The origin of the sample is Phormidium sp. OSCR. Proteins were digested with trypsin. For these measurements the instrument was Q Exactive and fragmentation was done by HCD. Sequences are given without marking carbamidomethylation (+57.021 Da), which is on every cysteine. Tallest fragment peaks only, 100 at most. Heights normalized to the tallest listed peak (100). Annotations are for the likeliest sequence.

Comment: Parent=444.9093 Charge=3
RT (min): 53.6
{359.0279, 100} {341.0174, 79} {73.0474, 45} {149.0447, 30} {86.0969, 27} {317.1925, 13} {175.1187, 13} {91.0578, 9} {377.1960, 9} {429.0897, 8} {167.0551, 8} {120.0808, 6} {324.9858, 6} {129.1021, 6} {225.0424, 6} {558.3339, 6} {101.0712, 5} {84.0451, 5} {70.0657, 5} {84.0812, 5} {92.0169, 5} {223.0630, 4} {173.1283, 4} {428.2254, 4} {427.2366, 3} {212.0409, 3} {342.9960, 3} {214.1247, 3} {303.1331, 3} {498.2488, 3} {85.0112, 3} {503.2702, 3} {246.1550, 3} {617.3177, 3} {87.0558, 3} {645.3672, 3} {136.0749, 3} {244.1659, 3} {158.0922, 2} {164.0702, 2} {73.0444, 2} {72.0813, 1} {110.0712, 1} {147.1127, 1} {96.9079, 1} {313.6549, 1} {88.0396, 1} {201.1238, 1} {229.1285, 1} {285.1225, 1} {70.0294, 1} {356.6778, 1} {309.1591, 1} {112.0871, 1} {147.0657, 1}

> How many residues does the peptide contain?
12 residues long.

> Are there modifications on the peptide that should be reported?
No, none.

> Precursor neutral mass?
1331.706 Da, the result of (m/z minus 1.00728) times 3.

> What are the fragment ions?
immonium Q-17: 84.0451
immonium L/I: 86.0969
immonium N: 87.0558
immonium Q: 101.0712
immonium R-17: 112.0871
immonium F: 120.0808
y1-17: 158.0922
y1: 175.1187
y2-17: 229.1285
y2: 246.1550
b5^2: 309.1591
y3: 317.1925
y4-18: 427.2366
y4-17: 428.2254
b4: 503.2702
y5: 558.3339
b5: 617.3177
y6: 645.3672

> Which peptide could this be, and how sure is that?
FRQANASLQAAR
Confidence: 0.99

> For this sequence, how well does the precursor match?
Calc. m/z 444.9092, error +0.2 ppm.

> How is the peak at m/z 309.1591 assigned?
m/z 309.1591, ion b5^2, the first 5 residues (FRQAN), charge 2+.

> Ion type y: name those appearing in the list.
y1, y2, y3, y5 and y6.